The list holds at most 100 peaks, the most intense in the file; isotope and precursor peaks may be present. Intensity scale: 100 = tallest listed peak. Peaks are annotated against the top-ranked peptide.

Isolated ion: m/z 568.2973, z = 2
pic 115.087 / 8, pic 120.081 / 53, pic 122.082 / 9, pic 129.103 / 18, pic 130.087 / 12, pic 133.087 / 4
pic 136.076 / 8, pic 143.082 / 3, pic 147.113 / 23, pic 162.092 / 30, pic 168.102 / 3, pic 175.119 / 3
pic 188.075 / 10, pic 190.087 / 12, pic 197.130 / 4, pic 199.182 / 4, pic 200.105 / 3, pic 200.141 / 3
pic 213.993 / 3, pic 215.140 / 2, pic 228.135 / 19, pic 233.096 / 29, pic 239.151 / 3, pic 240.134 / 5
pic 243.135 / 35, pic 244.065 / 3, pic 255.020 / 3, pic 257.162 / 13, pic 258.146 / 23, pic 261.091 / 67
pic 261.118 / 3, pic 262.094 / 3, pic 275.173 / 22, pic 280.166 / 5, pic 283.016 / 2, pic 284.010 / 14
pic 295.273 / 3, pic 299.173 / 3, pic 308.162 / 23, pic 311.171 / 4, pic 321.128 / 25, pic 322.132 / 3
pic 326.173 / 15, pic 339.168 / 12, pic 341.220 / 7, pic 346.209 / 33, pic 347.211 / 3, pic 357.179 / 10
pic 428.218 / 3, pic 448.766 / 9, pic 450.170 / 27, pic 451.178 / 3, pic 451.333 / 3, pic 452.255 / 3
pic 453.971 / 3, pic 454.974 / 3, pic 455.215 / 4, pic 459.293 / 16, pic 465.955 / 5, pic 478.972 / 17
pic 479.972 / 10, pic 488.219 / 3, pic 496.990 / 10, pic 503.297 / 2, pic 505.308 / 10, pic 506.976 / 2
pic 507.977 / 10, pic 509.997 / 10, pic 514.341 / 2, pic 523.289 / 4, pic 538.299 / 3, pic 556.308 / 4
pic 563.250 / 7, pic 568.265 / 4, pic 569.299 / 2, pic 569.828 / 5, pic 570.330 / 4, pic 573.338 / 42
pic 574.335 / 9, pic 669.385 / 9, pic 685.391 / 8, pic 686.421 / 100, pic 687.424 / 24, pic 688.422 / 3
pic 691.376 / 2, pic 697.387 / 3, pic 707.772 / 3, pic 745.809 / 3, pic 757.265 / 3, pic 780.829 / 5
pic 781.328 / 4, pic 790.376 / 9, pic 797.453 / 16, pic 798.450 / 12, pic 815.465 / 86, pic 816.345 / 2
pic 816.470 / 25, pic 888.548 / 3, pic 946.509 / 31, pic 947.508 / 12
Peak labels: [(686.42, "y6"), (815.47, "y7"), (261.09, "internal-ME"), (120.08, "imm(F)"), (573.34, "y5"), (243.14, "internal-EL"), (346.21, "y3"), (946.51, "y8"), (162.09, "a1"), (233.10, "internal-ME-CO"), (450.17, "b3"), (321.13, "b2"), (816.47, "y7 M+1"), (687.42, "y6 M+1"), (147.11, "y1"), (258.15, "y2-NH3"), (275.17, "y2"), (228.14, "internal-LN"), (129.10, "y1-H2O"), (797.45, "y7-H2O"), (459.29, "y4"), (257.16, "y2-H2O"), (798.45, "y7-H2O M+1"), (190.09, "b1"), (130.09, "y1-NH3"), (339.17, "internal-ELN-H2O"), (947.51, "y8 M+1"), (357.18, "internal-ELN"), (790.38, "b6"), (341.22, "internal-LNL"), (563.25, "b4"), (556.31, "y5-NH3"), (200.11, "internal-AQ"), (299.17, "internal-NLA"), (451.18, "b3 M+1"), (488.22, "internal-MELN"), (200.14, "internal-LN-CO"), (322.13, "b2 M+1"), (347.21, "y3 M+1"), (262.09, "internal-ME M+1"), (688.42, "y6 M+2"), (215.14, "internal-EL-CO")]
Shortlist:
1) [Acetyl]-FMELNLAQK 99%
Calculated mass: 1134.5743 Da
Matched intensity: 73%
Backbone bonds with an ion: 8 of 8
Source protein: Prefoldin subunit 3 (VBP1, P61758)
Taxon: Homo sapiens
Measured neutral mass: 1134.580 Da
Residues the ladder does not order: none

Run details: The specimen is from Homo sapiens. Enzyme used for proteolysis: trypsin. For these spectra the fragmentation method was HCD.